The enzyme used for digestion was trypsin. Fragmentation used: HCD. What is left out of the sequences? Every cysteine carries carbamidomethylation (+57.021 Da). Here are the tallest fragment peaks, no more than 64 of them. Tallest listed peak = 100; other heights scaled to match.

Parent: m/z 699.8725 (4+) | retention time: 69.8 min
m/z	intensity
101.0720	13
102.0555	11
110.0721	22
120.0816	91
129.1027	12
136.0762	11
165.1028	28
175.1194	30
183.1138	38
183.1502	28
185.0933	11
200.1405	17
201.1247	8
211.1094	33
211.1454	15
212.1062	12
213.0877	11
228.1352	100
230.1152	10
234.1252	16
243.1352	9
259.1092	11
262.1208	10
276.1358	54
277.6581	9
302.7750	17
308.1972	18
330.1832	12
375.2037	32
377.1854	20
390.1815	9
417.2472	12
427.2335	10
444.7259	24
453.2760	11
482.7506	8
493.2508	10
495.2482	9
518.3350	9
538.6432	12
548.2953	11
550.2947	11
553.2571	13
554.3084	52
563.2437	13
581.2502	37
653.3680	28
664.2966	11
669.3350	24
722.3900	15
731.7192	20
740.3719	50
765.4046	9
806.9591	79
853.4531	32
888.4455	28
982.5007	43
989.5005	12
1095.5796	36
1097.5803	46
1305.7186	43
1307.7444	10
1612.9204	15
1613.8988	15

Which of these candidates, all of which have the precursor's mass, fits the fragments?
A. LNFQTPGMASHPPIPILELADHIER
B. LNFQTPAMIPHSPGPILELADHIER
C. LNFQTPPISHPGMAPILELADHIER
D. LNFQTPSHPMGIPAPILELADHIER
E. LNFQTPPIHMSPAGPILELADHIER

A
Compare the matched b and y ions: 19 for A, 17 for B, 17 for C, 17 for D and 17 for E.

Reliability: 99%
Matched peaks: y1 (175.1194), y3 (417.2472), y4 (554.3084), y4++ (277.6581), y5 (669.3350), y6 (740.3719), y7 (853.4531), y7++ (427.2335), y8 (982.5007), y9 (1095.5796), y9++ (548.2953), y11 (1305.7186), y11++ (653.3680), y14 (1612.9204), y14++ (806.9591), y20+++ (731.7192), y21+++ (765.4046), b2 (228.1352), b3 (375.2037), y8-H2O++ (482.7506), b2-NH3 (211.1094), a2 (200.1405), int PI-CO (183.1502), int PI (211.1454), int QT (230.1152), int NF-CO (234.1252), int LE (243.1352), int NF (262.1208), int FQ (276.1358), int PPI (308.1972), int FQT (377.1854), int NFQ (390.1815), int PILE (453.2760), int PPIPI (518.3350), int PGMASH (581.2502), imm Q (101.0720), imm E (102.0555), imm H (110.0721), imm F (120.0816)